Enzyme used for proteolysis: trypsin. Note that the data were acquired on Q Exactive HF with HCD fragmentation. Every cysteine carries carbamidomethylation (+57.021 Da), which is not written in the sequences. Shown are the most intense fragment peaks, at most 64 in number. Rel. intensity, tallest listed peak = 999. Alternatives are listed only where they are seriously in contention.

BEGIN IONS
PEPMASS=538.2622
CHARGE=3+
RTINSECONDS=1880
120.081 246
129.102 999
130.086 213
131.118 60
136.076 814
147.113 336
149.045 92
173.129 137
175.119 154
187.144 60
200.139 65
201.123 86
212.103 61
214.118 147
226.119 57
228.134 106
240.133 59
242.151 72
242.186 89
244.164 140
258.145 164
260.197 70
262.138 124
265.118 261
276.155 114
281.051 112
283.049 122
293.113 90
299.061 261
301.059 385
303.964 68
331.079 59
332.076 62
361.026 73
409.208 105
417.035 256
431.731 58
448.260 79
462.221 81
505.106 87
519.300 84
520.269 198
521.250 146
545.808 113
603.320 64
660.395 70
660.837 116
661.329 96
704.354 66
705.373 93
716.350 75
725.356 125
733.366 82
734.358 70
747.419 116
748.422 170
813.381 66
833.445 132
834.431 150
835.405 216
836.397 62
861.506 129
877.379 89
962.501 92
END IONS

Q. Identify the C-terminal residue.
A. Residue: lysine (K).

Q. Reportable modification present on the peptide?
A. No, none.

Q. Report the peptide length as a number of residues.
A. 13 residues.

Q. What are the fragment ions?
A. y1+ +K at 147.113, y2+ +L at 260.197, y4+ +GM at 448.260, y5+ +A at 519.300, y6+ +W at 705.373, y7+ +E at 834.431, y8+ +K at 962.501, y9++ +K at 545.808, y10++ +D at 603.320, y11++ +D at 660.837, y12++ +E at 725.356, b2+ +YE at 293.113, y1-H2O+ at 129.102, y1-NH3+ at 130.086, y2-H2O+ at 242.186, y12-H2O++ at 716.350, a2+ at 265.118, imm(Y) at 136.076

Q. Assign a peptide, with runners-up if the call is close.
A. YEDDKKEWAGMLK
Posterior probability: 0.99

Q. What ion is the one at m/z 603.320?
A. The ion observed at m/z 603.320 is y10++. It represents the last 10 residues (DKKEWAGMLK), charge 2+.

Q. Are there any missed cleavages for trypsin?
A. It contains 2, located after K5 and K6.